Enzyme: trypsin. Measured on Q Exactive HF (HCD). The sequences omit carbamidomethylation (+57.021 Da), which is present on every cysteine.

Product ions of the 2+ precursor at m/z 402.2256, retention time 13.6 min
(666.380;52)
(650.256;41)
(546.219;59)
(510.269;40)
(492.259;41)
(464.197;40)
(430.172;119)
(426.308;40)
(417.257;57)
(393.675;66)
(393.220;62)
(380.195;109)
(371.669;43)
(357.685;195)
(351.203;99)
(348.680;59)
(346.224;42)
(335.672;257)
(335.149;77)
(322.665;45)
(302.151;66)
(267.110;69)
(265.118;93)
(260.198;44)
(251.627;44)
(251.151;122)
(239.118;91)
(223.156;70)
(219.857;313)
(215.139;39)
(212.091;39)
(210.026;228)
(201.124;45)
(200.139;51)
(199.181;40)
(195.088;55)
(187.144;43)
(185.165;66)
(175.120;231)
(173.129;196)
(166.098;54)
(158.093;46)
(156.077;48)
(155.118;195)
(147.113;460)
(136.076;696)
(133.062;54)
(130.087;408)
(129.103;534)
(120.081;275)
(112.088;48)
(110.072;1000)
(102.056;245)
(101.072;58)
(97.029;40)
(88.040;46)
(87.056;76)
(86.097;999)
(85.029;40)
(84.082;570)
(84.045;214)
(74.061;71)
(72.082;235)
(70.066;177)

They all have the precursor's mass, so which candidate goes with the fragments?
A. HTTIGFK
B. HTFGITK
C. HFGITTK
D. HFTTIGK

A: HTTIGFK. Match counts for b and y ions: 5 for A, 3 for B, 2 for C and 2 for D.

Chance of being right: 98%
Fragment ions: 110.07 immonium H, 86.10 immonium L/I, 84.08 immonium K-NH3, 129.10 y1-H2O, 147.11 y1, 130.09 y1-NH3, 120.08 immonium F, 351.20 y3, 239.12 b2, 74.06 immonium T, 393.22 precursor-H2O++, 666.38 y6, 492.26 b5-H2O, 510.27 b5